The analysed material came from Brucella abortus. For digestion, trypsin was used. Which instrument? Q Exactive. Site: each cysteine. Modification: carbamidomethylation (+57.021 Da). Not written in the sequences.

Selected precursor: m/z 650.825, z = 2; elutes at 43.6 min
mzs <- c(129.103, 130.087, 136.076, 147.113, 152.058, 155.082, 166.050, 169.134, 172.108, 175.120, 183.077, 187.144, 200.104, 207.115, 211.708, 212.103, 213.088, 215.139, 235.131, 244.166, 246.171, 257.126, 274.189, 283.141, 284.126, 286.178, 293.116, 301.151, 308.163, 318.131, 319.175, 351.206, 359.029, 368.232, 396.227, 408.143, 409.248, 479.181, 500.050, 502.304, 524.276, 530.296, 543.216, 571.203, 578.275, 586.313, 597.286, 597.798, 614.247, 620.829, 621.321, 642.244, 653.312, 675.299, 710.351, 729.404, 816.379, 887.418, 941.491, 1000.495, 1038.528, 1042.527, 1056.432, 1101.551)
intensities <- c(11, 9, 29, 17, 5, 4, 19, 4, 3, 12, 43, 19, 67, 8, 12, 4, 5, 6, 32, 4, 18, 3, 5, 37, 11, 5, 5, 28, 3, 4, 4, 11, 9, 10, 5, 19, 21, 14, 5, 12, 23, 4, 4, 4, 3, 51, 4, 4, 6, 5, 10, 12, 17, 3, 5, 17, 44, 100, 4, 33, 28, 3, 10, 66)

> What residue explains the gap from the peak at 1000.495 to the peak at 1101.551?
gap=101.056; residue=threonine (T); residue mass=101.048

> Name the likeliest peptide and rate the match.
AQTIAYEDYVK 0.99

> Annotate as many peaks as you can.
129.10 [y1-H2O], 130.09 [y1-NH3], 136.08 [imm Y], 147.11 [y1], 172.11 [a2], 183.08 [b2-NH3], 187.14 [TI-CO internal], 200.10 [b2], 215.14 [TI internal], 283.14 [b3-H2O], 284.13 [b3-NH3], 286.18 [TIA internal], 293.12 [YE internal], 301.15 [b3], 396.23 [b4-H2O], 408.14 [YED internal], 409.25 [y3], 479.18 [AYED internal], 524.28 [y4], 571.20 [YEDY internal], 653.31 [y5], 816.38 [y6], 887.42 [y7], 1000.50 [y8], 1101.55 [y9]

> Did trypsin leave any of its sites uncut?
Zero missed sites.

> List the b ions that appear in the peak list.
b2 and b3.

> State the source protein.
Ribosome-binding ATPase YchF (ychF, Q57BY0), residues 323 to 333.

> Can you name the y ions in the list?
y1, y3, y4, y5, y6, y7, y8 and y9.